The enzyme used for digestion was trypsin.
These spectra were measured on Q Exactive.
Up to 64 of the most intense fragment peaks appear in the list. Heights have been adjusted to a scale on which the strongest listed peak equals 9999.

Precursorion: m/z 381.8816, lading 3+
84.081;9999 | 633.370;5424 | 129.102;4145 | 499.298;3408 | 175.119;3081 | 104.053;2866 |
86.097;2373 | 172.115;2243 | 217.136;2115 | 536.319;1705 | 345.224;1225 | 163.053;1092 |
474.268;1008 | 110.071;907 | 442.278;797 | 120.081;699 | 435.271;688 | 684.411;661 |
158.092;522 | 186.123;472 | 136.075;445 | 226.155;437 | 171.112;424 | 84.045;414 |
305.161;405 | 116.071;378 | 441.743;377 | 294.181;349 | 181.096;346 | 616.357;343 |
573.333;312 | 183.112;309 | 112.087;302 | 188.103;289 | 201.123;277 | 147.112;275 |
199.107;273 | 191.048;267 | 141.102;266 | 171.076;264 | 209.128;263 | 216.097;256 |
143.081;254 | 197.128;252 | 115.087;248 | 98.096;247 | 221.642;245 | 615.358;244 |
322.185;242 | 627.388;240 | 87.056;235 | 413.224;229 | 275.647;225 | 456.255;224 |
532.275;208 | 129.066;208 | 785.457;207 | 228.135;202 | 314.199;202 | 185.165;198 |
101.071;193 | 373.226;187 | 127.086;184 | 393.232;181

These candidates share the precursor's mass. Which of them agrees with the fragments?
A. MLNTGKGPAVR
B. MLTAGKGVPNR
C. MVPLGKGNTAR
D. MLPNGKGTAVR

A.

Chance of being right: 99%
Matched peaks: 84.081 -> imm. K-NH3; 86.097 -> imm. L/I; 87.056 -> imm. N; 104.053 -> imm. M; 112.087 -> imm. R-NH3; 158.092 -> y1-NH3; 175.119 -> y1; 217.136 -> a2; 221.642 -> y4++; 314.199 -> y6++; 345.224 -> y3; 393.232 -> y8++; 441.743 -> y9-NH3++; 442.278 -> y4; 499.298 -> y5; 627.388 -> y6; 684.411 -> y7; 785.457 -> y8